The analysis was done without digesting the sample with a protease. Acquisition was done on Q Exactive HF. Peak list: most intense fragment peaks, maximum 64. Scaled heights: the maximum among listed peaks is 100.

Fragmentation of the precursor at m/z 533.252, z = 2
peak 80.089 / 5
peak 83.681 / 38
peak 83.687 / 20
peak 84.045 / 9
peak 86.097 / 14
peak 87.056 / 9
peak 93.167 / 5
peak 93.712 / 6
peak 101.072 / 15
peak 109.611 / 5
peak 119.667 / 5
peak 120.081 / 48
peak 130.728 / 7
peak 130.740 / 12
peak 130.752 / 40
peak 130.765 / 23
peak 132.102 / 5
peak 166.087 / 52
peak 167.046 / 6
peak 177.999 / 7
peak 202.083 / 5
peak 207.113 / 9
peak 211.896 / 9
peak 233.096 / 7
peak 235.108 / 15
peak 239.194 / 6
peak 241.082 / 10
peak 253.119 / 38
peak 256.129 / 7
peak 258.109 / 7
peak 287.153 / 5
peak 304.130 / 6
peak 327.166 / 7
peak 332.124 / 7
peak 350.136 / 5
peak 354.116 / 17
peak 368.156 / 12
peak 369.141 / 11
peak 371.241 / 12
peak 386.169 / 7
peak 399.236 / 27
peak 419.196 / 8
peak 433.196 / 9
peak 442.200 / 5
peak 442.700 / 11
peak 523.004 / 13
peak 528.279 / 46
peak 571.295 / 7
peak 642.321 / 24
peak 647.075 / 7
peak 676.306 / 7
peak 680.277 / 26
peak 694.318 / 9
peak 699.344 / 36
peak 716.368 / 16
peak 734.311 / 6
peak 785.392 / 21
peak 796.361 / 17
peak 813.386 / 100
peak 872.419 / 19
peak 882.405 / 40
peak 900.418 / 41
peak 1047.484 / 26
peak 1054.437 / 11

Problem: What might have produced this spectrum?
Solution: REIENGNSF, probability 99%

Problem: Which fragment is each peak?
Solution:
166.087,y1
253.119,y2
399.236,b3
528.279,b4
642.321,b5
699.344,b6
813.386,b7
900.418,b8
235.108,y2-18
350.136,y3-17
256.129,b4-17^2+
796.361,b7-17
882.405,b8-18
442.200,b8-17^2+
371.241,a3
785.392,a7
872.419,a8
202.083,int. NS
84.045,immonium E-18
86.097,immonium L/I
87.056,immonium N
120.081,immonium F

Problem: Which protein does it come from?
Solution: Metastasis-associated in colon cancer protein 1 (MACC1, Q6ZN28), residues 105 to 113.

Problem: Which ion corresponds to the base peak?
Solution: The peak at m/z 813.386 is assigned to b7, which represents the first 7 residues (REIENGN), charge 1+.

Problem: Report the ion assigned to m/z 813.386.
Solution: m/z 813.386 corresponds to b7, i.e. the first 7 residues (REIENGN), charge 1+.